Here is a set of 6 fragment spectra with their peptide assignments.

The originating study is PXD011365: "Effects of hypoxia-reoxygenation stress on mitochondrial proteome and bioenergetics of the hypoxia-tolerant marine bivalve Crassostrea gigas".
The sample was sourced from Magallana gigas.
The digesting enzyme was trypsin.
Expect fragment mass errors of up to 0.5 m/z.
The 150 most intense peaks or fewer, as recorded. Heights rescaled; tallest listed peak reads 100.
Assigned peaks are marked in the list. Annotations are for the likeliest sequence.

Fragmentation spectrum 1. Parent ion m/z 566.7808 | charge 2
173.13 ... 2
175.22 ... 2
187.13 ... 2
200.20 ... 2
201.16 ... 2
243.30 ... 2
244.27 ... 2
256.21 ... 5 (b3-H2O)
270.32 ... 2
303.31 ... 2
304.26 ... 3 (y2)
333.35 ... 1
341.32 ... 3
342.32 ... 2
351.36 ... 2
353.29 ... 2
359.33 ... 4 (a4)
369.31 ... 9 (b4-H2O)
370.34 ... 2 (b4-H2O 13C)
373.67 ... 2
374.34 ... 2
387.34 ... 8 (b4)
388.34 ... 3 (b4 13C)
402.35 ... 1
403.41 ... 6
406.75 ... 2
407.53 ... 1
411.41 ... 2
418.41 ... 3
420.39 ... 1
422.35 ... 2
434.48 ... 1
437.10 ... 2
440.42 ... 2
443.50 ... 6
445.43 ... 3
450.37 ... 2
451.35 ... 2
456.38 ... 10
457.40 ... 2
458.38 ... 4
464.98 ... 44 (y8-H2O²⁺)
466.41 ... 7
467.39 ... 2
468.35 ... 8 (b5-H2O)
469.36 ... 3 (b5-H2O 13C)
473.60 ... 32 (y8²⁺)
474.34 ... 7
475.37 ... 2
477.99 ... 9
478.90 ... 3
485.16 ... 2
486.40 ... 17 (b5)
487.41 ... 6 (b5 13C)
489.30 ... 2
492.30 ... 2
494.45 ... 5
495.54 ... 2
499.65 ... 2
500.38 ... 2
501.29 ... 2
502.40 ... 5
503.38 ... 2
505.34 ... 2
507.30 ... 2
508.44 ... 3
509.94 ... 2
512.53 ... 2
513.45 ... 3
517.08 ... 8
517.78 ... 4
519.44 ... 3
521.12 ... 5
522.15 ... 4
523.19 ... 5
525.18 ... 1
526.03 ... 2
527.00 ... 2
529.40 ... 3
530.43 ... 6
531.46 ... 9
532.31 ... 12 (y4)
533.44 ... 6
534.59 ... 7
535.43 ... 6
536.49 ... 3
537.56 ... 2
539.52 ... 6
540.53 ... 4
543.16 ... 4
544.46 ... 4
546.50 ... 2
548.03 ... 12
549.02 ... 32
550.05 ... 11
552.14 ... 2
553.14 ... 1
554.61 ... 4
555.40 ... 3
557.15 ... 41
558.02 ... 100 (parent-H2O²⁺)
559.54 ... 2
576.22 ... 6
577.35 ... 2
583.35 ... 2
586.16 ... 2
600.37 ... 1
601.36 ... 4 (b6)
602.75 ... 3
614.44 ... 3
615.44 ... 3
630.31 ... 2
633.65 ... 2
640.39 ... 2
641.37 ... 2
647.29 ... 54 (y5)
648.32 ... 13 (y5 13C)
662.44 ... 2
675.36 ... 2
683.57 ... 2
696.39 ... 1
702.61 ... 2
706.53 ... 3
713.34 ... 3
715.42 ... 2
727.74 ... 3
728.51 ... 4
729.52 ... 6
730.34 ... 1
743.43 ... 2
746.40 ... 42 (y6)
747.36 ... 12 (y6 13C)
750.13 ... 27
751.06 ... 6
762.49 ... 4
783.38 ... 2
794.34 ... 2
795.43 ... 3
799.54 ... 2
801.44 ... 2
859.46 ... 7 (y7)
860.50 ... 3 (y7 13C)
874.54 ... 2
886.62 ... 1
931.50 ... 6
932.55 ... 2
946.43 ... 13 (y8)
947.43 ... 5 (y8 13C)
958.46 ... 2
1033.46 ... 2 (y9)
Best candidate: VSSLVDNNER
Confidence: 0.99
Runners-up: nothing close

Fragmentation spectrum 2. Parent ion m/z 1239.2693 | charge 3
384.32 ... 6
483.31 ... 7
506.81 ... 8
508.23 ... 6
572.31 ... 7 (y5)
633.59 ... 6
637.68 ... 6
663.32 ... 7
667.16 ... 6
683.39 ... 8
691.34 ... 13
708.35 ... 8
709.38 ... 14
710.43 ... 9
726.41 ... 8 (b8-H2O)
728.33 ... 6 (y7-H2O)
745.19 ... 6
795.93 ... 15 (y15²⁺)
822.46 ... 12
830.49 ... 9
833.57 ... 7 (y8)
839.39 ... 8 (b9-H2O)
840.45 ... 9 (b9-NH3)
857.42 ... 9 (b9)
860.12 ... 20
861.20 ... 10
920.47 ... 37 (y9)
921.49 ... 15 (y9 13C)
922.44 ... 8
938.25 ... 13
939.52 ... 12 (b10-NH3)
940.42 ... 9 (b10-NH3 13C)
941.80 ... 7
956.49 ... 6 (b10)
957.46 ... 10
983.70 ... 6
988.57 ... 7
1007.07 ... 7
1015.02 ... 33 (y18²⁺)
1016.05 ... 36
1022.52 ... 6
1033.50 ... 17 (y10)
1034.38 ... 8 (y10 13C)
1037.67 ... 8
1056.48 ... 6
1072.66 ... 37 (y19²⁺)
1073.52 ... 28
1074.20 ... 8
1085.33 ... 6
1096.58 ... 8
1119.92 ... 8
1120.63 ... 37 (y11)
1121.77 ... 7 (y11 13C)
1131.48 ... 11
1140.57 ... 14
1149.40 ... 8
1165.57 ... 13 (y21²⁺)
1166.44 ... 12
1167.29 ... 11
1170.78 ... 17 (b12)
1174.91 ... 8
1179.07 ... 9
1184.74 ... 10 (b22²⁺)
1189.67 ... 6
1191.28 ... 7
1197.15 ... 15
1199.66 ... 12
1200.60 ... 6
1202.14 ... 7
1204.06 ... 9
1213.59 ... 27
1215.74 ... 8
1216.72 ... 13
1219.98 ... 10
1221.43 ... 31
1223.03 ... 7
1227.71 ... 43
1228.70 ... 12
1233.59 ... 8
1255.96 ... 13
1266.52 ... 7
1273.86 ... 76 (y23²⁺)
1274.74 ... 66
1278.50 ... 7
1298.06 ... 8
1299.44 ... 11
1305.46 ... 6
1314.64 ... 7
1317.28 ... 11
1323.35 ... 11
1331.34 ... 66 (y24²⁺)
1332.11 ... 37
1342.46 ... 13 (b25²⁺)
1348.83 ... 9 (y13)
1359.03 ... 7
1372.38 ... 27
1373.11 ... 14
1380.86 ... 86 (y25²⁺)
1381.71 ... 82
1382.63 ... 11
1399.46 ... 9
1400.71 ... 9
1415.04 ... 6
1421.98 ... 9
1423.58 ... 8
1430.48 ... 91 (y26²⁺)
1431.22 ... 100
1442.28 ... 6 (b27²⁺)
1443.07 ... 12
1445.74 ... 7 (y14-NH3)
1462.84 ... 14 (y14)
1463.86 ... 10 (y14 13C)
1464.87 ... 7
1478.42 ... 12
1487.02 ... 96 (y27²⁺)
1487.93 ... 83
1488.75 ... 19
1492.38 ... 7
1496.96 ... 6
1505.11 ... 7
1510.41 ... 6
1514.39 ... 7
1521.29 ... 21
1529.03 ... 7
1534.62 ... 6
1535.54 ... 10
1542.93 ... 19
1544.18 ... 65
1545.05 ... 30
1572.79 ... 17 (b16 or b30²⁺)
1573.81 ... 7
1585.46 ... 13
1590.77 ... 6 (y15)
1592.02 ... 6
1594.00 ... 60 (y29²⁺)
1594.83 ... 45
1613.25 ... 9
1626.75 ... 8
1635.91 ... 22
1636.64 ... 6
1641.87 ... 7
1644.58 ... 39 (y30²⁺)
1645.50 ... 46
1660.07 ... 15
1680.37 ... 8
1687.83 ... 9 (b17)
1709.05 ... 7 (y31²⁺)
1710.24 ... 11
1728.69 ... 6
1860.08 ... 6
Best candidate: AGGNETTLLVVDSEADDYFKKNDISISSSSPNVSR
Confidence: 0.99
Runners-up: nothing close

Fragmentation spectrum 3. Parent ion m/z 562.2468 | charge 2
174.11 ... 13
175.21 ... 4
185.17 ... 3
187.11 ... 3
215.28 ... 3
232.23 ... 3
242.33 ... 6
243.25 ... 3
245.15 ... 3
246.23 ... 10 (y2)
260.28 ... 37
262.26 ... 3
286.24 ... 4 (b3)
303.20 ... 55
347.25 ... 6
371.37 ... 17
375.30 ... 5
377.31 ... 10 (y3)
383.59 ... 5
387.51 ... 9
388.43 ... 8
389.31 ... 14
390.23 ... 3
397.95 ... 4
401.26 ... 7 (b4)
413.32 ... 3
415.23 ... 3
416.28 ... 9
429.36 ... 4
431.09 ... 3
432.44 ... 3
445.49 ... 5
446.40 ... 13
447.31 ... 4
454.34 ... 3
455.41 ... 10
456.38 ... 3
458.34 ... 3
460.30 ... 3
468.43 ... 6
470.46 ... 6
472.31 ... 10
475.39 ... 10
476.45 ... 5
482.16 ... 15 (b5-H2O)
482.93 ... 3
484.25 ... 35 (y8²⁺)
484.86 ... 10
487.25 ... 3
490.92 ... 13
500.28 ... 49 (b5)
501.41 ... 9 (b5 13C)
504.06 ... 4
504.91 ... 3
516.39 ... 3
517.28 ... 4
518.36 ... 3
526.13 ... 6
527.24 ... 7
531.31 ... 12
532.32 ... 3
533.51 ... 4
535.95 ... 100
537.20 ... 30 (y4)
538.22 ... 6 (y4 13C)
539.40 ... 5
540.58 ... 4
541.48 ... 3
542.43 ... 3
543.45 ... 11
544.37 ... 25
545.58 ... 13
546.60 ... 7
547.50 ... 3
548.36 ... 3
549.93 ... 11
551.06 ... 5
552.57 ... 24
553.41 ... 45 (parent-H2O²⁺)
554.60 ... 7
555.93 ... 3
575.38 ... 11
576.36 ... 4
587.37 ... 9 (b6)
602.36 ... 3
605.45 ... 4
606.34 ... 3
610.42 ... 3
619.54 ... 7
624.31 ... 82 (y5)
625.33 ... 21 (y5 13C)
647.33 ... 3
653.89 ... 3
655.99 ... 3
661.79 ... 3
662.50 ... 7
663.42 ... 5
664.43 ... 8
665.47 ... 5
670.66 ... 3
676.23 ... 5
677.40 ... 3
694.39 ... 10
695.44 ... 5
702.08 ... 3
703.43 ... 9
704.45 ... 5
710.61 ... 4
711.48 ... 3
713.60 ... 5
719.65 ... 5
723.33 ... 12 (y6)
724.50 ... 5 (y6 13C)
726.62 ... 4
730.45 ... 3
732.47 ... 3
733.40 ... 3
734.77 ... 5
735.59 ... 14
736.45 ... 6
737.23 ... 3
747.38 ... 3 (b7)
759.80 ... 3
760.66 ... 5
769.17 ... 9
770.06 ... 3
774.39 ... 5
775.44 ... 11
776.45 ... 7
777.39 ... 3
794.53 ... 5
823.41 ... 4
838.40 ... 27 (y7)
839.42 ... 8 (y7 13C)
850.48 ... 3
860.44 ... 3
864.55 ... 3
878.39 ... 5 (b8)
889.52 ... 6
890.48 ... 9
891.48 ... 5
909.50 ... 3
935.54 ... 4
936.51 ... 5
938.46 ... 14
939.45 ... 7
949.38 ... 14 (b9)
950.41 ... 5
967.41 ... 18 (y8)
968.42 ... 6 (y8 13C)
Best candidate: GVEDVSC(cam)MAR
Confidence: 0.99
Runners-up: nothing close

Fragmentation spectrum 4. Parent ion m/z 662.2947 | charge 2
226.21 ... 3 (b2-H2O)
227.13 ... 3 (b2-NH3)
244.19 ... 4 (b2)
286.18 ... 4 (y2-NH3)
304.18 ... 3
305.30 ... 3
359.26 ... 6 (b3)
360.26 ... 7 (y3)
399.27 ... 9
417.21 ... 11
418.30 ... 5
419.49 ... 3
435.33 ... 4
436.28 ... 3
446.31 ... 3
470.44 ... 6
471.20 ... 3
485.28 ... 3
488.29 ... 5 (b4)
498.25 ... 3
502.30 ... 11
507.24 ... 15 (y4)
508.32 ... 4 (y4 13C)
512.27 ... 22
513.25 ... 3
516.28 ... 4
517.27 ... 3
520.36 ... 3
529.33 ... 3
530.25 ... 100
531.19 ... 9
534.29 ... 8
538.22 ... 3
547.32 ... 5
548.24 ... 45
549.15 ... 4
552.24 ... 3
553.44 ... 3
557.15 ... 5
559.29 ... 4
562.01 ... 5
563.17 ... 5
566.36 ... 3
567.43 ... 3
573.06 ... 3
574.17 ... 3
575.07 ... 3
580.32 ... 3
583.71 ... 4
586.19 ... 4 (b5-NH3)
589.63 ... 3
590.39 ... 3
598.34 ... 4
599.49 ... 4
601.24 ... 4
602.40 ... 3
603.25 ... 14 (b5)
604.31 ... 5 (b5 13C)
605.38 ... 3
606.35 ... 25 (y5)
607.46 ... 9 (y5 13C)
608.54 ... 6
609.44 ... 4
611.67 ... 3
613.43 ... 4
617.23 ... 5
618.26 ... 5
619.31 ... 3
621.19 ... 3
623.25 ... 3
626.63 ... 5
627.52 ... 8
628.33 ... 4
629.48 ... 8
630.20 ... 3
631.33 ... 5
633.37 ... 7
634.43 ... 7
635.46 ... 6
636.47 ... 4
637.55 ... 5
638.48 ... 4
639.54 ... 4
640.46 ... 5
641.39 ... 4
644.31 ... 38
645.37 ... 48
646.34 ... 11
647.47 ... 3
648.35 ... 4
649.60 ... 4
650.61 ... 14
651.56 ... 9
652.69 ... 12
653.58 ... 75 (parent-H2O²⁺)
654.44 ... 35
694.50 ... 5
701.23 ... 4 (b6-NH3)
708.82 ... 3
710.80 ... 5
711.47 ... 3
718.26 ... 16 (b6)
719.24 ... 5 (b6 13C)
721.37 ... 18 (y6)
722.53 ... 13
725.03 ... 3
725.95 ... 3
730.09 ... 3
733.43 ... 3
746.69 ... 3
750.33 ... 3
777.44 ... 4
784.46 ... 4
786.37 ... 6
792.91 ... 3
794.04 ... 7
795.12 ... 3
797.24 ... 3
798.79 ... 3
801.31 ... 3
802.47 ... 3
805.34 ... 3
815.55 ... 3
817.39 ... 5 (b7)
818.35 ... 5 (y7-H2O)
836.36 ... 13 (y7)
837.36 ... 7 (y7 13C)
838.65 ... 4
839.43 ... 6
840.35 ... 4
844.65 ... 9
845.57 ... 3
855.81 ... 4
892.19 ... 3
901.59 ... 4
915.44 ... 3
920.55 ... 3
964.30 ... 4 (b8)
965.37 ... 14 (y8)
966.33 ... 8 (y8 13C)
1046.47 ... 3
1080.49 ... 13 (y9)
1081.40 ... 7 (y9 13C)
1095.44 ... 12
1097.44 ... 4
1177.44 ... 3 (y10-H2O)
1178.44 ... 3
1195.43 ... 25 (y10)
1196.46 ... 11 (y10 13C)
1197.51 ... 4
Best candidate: KDDEDDVFGQR
Confidence: 0.99
Runners-up: nothing close

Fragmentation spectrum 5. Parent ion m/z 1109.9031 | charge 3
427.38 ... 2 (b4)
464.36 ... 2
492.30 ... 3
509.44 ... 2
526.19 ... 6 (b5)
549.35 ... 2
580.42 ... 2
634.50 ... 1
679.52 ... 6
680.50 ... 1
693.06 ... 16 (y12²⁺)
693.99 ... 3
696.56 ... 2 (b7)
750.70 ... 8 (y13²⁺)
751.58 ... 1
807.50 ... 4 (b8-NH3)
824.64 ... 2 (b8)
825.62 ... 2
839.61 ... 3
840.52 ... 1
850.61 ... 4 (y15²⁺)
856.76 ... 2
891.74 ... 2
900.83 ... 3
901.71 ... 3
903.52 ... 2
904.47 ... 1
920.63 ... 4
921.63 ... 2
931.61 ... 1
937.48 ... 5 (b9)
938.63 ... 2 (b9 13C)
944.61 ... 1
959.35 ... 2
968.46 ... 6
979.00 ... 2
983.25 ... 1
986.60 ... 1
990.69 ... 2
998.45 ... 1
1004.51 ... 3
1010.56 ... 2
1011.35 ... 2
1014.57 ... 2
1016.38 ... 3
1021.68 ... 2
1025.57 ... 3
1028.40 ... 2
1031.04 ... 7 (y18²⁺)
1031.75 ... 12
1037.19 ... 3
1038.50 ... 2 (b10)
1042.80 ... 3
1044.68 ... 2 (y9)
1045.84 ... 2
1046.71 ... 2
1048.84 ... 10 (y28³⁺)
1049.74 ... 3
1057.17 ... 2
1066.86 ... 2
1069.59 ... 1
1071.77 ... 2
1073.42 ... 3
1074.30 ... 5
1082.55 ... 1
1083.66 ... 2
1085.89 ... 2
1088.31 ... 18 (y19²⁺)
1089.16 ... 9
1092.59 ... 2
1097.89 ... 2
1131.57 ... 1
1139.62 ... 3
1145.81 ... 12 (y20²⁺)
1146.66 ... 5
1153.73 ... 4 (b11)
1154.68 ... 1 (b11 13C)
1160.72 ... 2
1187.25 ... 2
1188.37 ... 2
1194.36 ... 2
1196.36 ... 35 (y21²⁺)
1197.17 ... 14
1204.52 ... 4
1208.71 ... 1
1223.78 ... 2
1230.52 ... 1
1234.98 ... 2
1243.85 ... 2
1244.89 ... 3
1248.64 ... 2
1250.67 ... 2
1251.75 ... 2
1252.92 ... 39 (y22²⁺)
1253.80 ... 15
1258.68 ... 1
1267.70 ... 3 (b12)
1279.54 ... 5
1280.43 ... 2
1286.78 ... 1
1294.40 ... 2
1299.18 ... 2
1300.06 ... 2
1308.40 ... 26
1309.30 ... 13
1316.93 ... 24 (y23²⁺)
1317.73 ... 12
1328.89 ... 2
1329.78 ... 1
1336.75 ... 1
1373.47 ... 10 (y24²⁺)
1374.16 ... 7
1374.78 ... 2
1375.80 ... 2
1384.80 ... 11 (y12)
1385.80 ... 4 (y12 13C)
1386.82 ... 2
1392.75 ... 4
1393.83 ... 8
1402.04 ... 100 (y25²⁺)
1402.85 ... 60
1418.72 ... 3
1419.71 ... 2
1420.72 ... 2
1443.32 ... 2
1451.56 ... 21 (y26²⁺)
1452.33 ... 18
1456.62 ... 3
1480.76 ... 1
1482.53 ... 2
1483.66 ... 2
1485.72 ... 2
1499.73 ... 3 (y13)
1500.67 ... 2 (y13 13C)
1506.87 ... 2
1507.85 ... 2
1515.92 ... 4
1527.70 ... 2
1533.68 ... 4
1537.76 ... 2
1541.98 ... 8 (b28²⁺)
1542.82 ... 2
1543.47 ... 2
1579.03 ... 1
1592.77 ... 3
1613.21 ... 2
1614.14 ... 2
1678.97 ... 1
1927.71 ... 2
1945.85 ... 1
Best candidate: LANQVGLQLTDNPYTTVDPQDIANKWADVK
Confidence: 0.99
Runners-up: nothing close

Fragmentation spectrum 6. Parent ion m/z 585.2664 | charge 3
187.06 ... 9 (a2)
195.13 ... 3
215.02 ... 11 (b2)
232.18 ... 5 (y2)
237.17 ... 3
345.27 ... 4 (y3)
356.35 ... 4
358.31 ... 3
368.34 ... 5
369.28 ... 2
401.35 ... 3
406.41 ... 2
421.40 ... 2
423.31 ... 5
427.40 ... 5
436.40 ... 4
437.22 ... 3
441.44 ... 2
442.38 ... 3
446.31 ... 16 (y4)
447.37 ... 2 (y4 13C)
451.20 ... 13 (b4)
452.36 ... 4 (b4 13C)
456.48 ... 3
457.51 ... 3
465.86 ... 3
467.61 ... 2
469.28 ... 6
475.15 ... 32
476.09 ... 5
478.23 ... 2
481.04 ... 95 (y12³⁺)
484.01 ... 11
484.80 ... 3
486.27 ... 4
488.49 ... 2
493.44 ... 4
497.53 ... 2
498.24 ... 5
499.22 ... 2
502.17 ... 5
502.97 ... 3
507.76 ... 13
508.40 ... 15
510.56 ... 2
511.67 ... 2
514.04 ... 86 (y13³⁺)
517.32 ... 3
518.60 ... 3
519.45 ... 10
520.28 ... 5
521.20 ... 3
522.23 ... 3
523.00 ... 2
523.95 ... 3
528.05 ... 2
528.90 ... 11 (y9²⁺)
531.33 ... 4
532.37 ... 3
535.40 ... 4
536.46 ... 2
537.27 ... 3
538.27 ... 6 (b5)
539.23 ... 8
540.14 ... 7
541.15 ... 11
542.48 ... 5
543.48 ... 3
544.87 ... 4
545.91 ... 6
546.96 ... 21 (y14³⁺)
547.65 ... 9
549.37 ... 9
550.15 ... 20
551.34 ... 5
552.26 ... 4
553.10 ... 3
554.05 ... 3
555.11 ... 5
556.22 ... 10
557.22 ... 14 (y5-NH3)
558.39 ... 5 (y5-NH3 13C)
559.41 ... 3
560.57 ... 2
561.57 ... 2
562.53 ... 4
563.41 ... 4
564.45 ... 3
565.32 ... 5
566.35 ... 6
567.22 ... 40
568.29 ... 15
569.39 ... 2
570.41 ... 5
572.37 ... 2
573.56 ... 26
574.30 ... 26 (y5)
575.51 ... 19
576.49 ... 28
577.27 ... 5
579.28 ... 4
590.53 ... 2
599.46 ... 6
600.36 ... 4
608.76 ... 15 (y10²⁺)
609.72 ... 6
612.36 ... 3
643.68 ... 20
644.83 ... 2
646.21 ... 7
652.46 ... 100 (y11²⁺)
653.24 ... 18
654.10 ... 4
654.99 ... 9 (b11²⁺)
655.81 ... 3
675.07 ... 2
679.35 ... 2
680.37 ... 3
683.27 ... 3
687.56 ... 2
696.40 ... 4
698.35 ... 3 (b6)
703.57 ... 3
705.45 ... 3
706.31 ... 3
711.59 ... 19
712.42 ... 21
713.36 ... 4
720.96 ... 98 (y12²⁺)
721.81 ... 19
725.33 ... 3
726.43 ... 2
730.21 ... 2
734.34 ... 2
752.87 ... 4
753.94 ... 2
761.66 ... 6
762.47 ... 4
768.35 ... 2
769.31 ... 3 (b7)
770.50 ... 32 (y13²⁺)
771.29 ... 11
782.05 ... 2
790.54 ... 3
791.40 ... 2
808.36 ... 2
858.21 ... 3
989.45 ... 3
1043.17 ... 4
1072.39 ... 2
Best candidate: DVVHSC(cam)ANC(cam)HQTIGR
Confidence: 0.99
Runners-up: nothing close